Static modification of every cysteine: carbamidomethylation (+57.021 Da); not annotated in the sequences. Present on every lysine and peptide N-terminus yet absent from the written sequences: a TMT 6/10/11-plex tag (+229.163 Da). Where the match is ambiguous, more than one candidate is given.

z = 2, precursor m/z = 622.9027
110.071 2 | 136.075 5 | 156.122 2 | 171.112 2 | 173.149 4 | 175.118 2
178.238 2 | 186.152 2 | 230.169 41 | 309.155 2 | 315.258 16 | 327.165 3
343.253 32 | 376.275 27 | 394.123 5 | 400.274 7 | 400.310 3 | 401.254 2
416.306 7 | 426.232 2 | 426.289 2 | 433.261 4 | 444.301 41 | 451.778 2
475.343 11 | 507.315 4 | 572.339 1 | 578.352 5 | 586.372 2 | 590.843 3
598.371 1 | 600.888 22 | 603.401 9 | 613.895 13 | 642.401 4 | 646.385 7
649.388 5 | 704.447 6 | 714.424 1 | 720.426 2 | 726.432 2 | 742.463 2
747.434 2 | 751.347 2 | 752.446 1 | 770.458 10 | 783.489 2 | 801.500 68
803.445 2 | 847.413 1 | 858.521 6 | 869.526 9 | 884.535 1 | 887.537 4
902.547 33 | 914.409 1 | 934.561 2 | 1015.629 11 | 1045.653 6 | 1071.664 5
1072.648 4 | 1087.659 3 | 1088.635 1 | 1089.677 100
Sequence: LTPTQVK (0.99)
Elemental formula: C51[13C]8H103N11[15N]2O15 | Calculated monoisotopic mass: 1243.7906 Da | Error: +0.2 ppm | Matched intensity: 59% | Cleavages seen: 6 of 6 | Neutral mass: 1243.791 Da
Explained peaks: 376.275 [y1], 475.343 [y2], 603.401 [y3], 704.447 [y4], 801.500 [y5], 401.254 [y5^2], 902.547 [y6], 451.778 [y6^2], 343.253 [b1], 444.301 [b2], 642.401 [b4], 770.458 [b5], 869.526 [b6], 586.372 [y3-NH3], 783.489 [y5-H2O], 884.535 [y6-H2O], 426.289 [b2-H2O], 752.446 [b5-H2O], 315.258 [a1], 416.306 [a2], 742.463 [a5], 613.895 [parent-H2O^2], 309.155 [PTQ-H2O internal], 327.165 [PTQ internal], 426.232 [PTQV internal], 230.169 [intact tag]

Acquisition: organism=Felis catus. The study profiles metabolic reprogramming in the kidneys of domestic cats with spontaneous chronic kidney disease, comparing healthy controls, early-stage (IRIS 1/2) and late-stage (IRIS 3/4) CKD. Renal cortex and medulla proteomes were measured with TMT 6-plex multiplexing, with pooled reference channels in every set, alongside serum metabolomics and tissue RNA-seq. Experimental condition: material: kidney cortex. Peptides were generated by digestion with trypsin. The data come from Orbitrap Fusion Lumos.